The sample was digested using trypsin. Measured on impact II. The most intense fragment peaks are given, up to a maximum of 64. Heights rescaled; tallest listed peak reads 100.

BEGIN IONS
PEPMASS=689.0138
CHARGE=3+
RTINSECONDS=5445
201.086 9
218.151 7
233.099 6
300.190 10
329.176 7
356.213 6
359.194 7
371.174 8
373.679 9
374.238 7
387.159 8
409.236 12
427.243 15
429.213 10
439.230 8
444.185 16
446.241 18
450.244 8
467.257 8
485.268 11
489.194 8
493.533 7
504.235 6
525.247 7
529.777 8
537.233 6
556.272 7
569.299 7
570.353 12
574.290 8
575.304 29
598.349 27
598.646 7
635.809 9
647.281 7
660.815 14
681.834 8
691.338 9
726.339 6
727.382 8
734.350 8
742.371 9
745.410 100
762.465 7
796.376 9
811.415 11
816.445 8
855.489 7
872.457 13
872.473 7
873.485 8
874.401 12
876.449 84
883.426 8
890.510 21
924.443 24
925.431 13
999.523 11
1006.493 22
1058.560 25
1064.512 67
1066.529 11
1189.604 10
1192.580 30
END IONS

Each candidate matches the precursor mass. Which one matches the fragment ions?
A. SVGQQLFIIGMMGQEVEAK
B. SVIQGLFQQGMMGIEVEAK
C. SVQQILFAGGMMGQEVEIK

Candidate B, SVIQGLFQQGMMGIEVEAK. Matched b and y ions by option: 4 for A, 15 for B and 2 for C.

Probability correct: 99%
Fragment assignments:
- y(2)+, 218.151
- y(5)+, 575.304
- y(8)+, 876.449
- y(10)+, 1064.512
- y(11)+, 1192.580
- y(12)++, 660.815
- y(13)++, 734.350
- y(16)++, 883.426
- b(3)+, 300.190
- b(5)+, 485.268
- b(6)+, 598.349
- b(7)+, 745.410
- b(8)+, 873.485
- b(10)+, 1058.560
- b(11)+, 1189.604
- y(3)-H2O+, 329.176
- b(5)-H2O+, 467.257
- b(8)-H2O+, 855.489
- internal-EA, 201.086
- internal-QGLF, 446.241